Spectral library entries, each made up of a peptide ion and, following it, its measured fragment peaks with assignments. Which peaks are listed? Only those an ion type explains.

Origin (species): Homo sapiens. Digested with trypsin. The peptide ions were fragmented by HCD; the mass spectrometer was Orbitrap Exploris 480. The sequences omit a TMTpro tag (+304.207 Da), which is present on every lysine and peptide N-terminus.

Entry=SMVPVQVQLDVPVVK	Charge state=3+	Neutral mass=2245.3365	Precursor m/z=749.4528
169.134	25 "internal-VP-CO"
197.128	21 "internal-VP"
200.139	3 "internal-VQ-CO"
214.155	7 "internal-QL-CO"
228.134	11 "internal-VQ"
229.118	1 "internal-LD"
242.150	2 "internal-QL"
296.197	2 "internal-VPV"
305.215	5 "intact tag"
325.187	26 "internal-PVQ"
356.193	2 "internal-QVQ"
357.177	5 "internal-QLD"
373.758	2 "y4++"
392.247	7 "b1+"
424.256	3 "internal-VPVQ"
451.320	25 "y1+"
456.245	2 "internal-VQLD"
495.292	3 "a2+"
505.276	3 "b2-H2O+"
523.286	28 "b2+"
550.388	27 "y2+"
552.314	2 "internal-PVQVQ"
594.360	11 "a3+"
622.355	100 "b3+"
649.457	7 "y3+"
719.408	3 "b4+"
746.509	44 "y4+"
790.482	4 "a5+"
818.476	25 "b5+"
845.578	2 "y5+"
918.540	2 "a6+"
946.535	16 "b6+"
960.605	3 "y6+"
1045.603	5 "b7+"
$$$$
Match probability: 99%

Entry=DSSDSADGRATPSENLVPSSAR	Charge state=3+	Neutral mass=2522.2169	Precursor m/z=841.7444
112.087	11 "R-NH3 immonium"
157.109	4 "y1-H2O+"
158.093	13 "y1-NH3+"
159.077	4 "internal-SA"
167.081	5 "internal-PS-H2O"
175.119	58 "y1+"
185.092	9 "internal-PS"
246.156	6 "y2+"
254.114	4 "internal-PSS-H2O"
272.124	7 "internal-PSS"
305.215	12 "intact tag"
316.162	9 "y3-NH3+"
333.188	6 "y3+"
343.161	10 "internal-PSSA"
403.194	5 "y4-NH3+"
420.242	14 "b1+"
428.178	6 "internal-PSEN"
499.262	4 "y5-H2O+"
500.246	38 "y5-NH3+"
507.272	5 "b2+"
517.273	69 "y5+"
541.262	9 "internal-PSENL"
594.306	4 "b3+"
598.279	6 "b9++"
616.341	19 "y6+"
640.329	6 "internal-PSENLV"
709.333	25 "b4+"
729.427	8 "y7+"
762.403	10 "y15-H2O++"
771.405	100 "y15++"
796.365	7 "b5+"
826.444	4 "y8-NH3+"
828.917	4 "y16++"
835.743	4 "precursor-H2O+++"
843.468	24 "y8+"
849.394	4 "b6-H2O+"
864.441	5 "y17++"
867.401	9 "b6+"
897.906	31 "b15++"
907.952	58 "y18++"
954.445	4 "b16++"
954.949	8 "b16++ isotope"
972.511	7 "y9+"
982.428	26 "b7+"
1003.980	4 "b17++"
1052.500	36 "b18++"
1059.545	8 "y10+"
1138.585	5 "y11-H2O+"
1156.595	49 "y11+"
1178.531	4 "b9-NH3+"
1239.637	5 "y12-H2O+"
1257.643	13 "y12+"
1328.681	23 "y13+"
1524.776	6 "y15-NH3+"
$$$$
Match probability: 99%